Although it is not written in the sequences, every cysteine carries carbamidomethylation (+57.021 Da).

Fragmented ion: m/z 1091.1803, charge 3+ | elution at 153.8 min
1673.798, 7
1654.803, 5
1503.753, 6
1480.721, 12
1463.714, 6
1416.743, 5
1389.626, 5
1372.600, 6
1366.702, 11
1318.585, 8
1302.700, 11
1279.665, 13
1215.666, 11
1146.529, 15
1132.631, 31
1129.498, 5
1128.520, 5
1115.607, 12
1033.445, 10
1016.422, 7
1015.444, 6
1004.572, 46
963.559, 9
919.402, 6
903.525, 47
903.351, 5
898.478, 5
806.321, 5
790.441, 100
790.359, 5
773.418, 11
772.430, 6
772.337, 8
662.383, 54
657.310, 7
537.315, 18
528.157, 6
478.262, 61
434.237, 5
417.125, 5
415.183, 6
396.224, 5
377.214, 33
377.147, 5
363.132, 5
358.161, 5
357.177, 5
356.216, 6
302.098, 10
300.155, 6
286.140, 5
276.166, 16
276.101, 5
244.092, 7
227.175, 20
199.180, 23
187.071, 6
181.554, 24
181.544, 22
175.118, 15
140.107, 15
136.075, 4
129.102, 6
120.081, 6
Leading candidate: LLEDGEDFNLGDALDSSNSM(+15.99)QTIQK(+56.03)TTTR, probability 0.90
PTMs: oxidation on M20 and propionylation on K25 | Calculated mass: 3270.5198 Da | Explained intensity: 82% | Bonds covered: 21 of 28 | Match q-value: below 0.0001 | Organism: Homo sapiens | Measured neutral mass: 3270.519 Da
Fragment assignments:
120.08	imm(F)
175.12	y1
187.07	internal-GE
199.18	a2
227.18	b2
244.09	internal-GDA
276.10	internal-M(+15.99)Q
276.17	y2
286.14	internal-LGD
300.16	internal-DAL
302.10	internal-EDG
356.22	b3
357.18	internal-LGDA
358.16	internal-LED
363.13	internal-SM(+15.99)Q
377.15	internal-DFN
377.21	y3
415.18	internal-LEDG
417.13	internal-DGED
478.26	y4
657.31	b6
662.38	y5
772.34	b7
772.43	y6-H2O
773.42	y6-NH3
790.44	y6
903.53	y7
919.40	b8
1004.57	y8
1015.44	b9-H2O
1016.42	b9-NH3
1033.45	b9
1115.61	y9-NH3
1128.52	b10-H2O
1129.50	b10-NH3
1132.63	y9
1146.53	b10
1215.67	y10-CH4SO
1279.67	y10
1302.70	y11-CH4SO
1318.59	b12
1366.70	y11
1372.60	b13-NH3
1389.63	b13
1416.74	y12-CH4SO
1463.71	y12-NH3
1654.80	y14

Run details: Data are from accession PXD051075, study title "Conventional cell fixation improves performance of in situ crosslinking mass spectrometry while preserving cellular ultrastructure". The study's record names Escherichia coli and Homo sapiens. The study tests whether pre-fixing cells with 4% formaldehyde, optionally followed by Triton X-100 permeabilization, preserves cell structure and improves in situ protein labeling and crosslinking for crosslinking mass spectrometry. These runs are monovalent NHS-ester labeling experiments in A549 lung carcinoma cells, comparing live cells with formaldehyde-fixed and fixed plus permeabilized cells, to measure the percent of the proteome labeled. Experimental condition: strain: A549; material: cells; treatment: 4% formaldehyde fixation; dose: 1 mM labeling reagent; time: 30 min labeling; medium: Ham's F-12K with 10% FBS. The protease here was trypsin. Peptides were fragmented with HCD and the spectra were recorded on Orbitrap Eclipse.